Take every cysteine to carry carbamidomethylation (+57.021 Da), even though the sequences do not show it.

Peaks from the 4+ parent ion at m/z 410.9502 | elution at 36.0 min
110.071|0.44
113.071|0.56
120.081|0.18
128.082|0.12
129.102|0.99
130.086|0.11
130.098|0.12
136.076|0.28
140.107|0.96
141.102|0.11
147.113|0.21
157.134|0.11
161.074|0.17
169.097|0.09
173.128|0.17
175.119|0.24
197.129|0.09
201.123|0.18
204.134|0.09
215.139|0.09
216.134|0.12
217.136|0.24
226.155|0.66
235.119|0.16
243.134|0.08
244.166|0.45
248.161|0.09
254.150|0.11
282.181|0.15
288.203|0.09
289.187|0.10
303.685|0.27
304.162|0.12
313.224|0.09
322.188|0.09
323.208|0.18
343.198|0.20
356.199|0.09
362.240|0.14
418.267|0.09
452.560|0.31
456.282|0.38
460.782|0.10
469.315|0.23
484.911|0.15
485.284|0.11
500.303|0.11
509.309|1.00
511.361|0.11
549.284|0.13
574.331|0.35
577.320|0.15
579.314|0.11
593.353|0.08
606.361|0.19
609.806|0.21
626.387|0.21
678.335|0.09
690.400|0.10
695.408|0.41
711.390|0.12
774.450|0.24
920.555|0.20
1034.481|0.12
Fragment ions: 110.071 imm. H | 574.331 y5 | 452.560 y10(3+) | 136.076 imm. Y | 175.119 y1 | 609.806 y9(2+) | 161.074 a2 | 484.911 y11(3+) | 711.390 y6 | 1034.481 y8 | 678.335 y10(2+) | 356.199 y6(2+)
Sequence: GMPHK[Propionyl]CYHGK[Propionyl]TGR
Match confidence: moderate

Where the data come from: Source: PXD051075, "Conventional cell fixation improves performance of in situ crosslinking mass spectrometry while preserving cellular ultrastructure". Species listed for the study: Escherichia coli and Homo sapiens. Sample conditions: strain: A549; material: cells; treatment: 4% formaldehyde fixation; dose: 1 mM labeling reagent; time: 30 min labeling; medium: Ham's F-12K with 10% FBS. The enzyme used for digestion was trypsin. Run on Orbitrap Eclipse, fragmented with HCD.